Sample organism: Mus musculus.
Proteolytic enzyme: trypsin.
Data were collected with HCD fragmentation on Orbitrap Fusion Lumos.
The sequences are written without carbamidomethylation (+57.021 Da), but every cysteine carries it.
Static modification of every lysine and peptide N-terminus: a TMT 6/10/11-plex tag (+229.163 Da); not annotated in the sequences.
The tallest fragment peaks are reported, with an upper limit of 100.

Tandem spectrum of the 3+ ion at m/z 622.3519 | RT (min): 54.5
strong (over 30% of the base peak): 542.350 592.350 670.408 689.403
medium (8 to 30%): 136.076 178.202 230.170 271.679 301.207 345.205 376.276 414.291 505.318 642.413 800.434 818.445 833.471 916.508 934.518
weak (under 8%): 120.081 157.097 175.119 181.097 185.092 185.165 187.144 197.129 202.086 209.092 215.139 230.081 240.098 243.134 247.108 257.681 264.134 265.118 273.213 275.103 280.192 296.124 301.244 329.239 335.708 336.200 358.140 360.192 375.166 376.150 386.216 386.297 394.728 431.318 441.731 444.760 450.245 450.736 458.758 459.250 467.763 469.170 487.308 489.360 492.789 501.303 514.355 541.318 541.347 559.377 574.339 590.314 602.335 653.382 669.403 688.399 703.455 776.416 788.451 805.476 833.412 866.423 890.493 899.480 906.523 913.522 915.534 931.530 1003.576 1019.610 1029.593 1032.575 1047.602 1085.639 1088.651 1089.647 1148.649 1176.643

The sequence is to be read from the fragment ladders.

Precursor neutral mass is 1864.034 Da (m/z 622.3519, charge state 3+).

y-ion series, C-terminus onward, starting at 19.018 (water plus a proton):
y1 376.276: +357.258 = K(+229.16)
y2 505.318: +129.042 = E
y3 592.350: +87.032 = S
y4 689.403: +97.053 = P
y5 818.445: +129.042 = E
y6 931.530: +113.085 = L/I
y7 1032.575: +101.045 = T
What is left from the last y ion to MH+: 832.47 = a stretch of undetermined residues

The b ions, taken from the N-terminus, build up from a proton (1.007):
b1 301.207: +300.200 = A with the terminal +229.16
b2 414.291: +113.084 = L/I
b3 542.350: +128.059 = Q
b4 670.408: +128.058 = Q
b5 833.471: +163.063 = Y
b6 934.518: +101.047 = T
b7 1047.602: +113.084 = L/I
b8 1176.643: +129.041 = E

Match: ALQQYTLEPSEK, calculated mass 1864.035 Da. The masses do not tell L from I, so that choice is not read from the ladders.

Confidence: 99%
Ion assignments:
- y4, 689.403
- b4, 670.408
- b3, 542.350
- y3, 592.350
- b6-H2O, 916.508
- b2, 414.291
- Y immonium, 136.076
- y1, 376.276
- tag ion, 230.170
- b6, 934.518
- b5, 833.471
- y2, 505.318
- y4++, 345.205
- y5, 818.445
- b1, 301.207
- y5-H2O, 800.434
- a4, 642.413
- a5, 805.476
- internal TL-CO, 187.144
- y6, 931.530
- internal YT-H2O, 247.108
- b7, 1047.602
- b8, 1176.643
- a6, 906.523
- a3, 514.355
- y3-H2O, 574.339
- internal TL, 215.139
- b4-NH3, 653.382
- a2, 386.297
- internal LE, 243.134
- y2-H2O, 487.308
- b7-H2O, 1029.593
- y7, 1032.575
- internal YT, 265.118
- internal PS, 185.092
- a1, 273.213
- internal PS-CO, 157.097
- a8, 1148.649
- internal TL-H2O, 197.129
- y4-H2O++, 336.200
- a7, 1019.610
- y6-H2O, 913.522